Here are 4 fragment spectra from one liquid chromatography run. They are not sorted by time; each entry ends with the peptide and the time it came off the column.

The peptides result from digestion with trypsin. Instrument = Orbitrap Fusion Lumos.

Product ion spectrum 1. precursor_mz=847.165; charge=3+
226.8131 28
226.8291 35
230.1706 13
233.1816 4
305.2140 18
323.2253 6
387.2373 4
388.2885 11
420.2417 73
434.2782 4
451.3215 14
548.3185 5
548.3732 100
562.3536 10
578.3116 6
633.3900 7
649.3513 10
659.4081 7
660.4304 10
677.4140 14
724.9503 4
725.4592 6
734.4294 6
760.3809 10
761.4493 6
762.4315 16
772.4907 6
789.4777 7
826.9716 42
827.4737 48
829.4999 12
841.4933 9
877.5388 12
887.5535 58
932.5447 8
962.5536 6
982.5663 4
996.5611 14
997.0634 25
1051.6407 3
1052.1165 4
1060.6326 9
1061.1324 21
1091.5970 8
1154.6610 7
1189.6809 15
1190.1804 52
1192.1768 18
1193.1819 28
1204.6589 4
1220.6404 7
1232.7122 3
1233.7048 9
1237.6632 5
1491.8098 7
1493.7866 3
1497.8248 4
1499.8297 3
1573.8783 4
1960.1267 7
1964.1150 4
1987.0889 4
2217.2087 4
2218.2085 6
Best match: [TMTpro]-N[Deamidated]GTAISLEEK[TMTpro]PLEPK[TMTpro]
Certainty: 99%
Not ruled out: none found
Fragment assignments:
  305.2140 tag ion
  387.2373 y4-NH3²⁺
  420.2417 b1
  451.3215 y1
  548.3732 y2
  562.3536 internal EK[TMTpro]
  578.3116 b3
  649.3513 b4
  659.4081 y3-H2O
  660.4304 y6²⁺
  677.4140 y3
  724.9503 y7²⁺
  762.4315 b5
  772.4907 y4-H2O
  789.4777 y8²⁺
  826.9716 b10²⁺
  827.4737 b10²⁺ M+1
  841.4933 precursor-NH3³⁺
  887.5535 y5
  962.5536 b7
  996.5611 b13²⁺
  997.0634 b13²⁺ M+1
  1052.1165 y14-NH3²⁺
  1060.6326 y14²⁺
  1061.1324 y14²⁺ M+1
  1091.5970 b8
  1220.6404 b9
RT: 67.5 min

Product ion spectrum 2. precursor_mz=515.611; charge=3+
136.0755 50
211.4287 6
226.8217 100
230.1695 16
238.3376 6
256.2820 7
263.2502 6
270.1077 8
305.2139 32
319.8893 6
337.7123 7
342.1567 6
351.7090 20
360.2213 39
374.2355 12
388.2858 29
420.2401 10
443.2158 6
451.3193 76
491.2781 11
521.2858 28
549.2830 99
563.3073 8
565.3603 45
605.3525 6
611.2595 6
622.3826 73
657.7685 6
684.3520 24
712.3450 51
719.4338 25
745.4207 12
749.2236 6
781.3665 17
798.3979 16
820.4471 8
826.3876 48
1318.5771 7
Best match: [TMTpro]-S[Formyl]EYNPGNK[TMTpro]
Certainty: 90%
Not ruled out: none found
Fragment assignments:
  136.0755 imm Y
  305.2139 tag ion
  351.7090 y4-NH3²⁺
  360.2213 y4²⁺
  420.2401 b1
  451.3193 y1
  521.2858 a2
  549.2830 b2
  565.3603 y2
  605.3525 y3-NH3
  622.3826 y3
  684.3520 a3
  712.3450 b3
  719.4338 y4
  798.3979 a4
  826.3876 b4
RT: 43.0 min

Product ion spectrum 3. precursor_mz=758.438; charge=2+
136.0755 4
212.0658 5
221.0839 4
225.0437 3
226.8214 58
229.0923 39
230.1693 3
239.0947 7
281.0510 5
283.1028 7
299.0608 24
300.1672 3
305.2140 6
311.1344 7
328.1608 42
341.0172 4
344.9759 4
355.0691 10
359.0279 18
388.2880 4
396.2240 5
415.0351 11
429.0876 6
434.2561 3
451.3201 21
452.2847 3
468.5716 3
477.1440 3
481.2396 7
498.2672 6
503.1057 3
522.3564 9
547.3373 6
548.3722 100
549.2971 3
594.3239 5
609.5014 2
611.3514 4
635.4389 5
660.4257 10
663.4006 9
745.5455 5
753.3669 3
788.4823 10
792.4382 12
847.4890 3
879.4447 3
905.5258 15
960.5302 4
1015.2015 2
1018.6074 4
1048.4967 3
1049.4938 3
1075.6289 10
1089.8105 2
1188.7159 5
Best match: NNVIGLLEDPK[TMTpro]
Certainty: 99%
Not ruled out: none found
Fragment assignments:
  212.0658 b2-NH3
  229.0923 b2
  300.1672 a3
  305.2140 tag ion
  311.1344 b3-NH3
  328.1608 b3
  451.3201 y1
  481.2396 b5-NH3
  498.2672 b5
  548.3722 y2
  594.3239 b6-NH3
  611.3514 b6
  663.4006 y3
  792.4382 y4
  905.5258 y5
  1018.6074 y6
  1075.6289 y7
  1188.7159 y8
RT: 73.5 min

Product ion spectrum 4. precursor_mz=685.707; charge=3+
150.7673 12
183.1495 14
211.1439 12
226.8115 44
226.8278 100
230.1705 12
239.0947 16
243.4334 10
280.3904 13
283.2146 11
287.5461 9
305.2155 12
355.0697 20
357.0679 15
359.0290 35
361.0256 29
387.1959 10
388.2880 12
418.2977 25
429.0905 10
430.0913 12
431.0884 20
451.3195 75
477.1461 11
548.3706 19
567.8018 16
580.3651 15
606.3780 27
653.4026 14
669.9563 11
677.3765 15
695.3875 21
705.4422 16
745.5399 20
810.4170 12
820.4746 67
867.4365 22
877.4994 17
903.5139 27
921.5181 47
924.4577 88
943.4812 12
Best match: [TMTpro]-ITSVDTPLGGDS[Formyl]EK[TMTpro]
Certainty: 90%
Not ruled out: none found
Fragment assignments:
  183.1495 internal PL-CO
  211.1439 internal PL
  305.2155 tag ion
  418.2977 b1
  451.3195 y1
  567.8018 y8²⁺
  580.3651 y2
  606.3780 b3
  677.3765 y3-H2O
  695.3875 y3
  705.4422 b4
  810.4170 y4
  820.4746 b5
  867.4365 y5
  903.5139 b6-H2O
  921.5181 b6
  924.4577 y6
RT: 67.2 min